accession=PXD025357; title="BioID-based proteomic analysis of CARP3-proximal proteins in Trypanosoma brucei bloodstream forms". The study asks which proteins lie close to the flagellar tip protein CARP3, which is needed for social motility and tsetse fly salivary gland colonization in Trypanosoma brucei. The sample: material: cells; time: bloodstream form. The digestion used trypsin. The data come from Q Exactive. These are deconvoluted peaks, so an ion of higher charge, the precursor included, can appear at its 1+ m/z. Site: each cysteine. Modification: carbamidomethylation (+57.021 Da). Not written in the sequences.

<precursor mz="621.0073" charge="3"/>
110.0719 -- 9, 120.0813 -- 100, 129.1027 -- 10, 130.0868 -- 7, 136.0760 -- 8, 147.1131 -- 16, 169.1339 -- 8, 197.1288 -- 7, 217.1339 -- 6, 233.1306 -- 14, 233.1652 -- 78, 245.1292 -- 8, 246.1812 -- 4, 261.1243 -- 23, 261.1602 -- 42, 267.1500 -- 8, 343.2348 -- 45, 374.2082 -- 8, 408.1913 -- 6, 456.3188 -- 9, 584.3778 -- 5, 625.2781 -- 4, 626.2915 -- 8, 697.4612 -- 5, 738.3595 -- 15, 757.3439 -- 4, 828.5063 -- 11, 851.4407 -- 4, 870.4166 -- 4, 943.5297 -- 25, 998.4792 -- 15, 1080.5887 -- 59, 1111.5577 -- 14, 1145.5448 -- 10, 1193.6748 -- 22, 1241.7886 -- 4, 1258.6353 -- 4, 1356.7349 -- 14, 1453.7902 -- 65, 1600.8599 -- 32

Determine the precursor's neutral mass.
Applying (m/z − 1.00728) × 3 yields 1860.000 Da.

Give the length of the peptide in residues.
It contains 15 residues.

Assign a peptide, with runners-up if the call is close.
LFFPYLHDMLQLPVK (prob. 99%)

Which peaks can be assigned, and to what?
110.07 → imm(H)
120.08 → imm(F)
129.10 → y1-H2O
130.09 → y1-NH3
136.08 → imm(Y)
147.11 → y1
169.13 → internal-PV-CO
197.13 → internal-PV
217.13 → internal-FP-CO
233.13 → internal-PY-CO
233.17 → a2
245.13 → internal-FP
246.18 → y2
261.12 → internal-PY
261.16 → b2
343.23 → y3
374.21 → internal-PYL
408.19 → internal-FPY
456.32 → y4
584.38 → y5
626.29 → internal-PYLHD
697.46 → y6
828.51 → y7
943.53 → y8
1080.59 → y9
1193.67 → y10
1356.73 → y11
1453.79 → y12
1600.86 → y13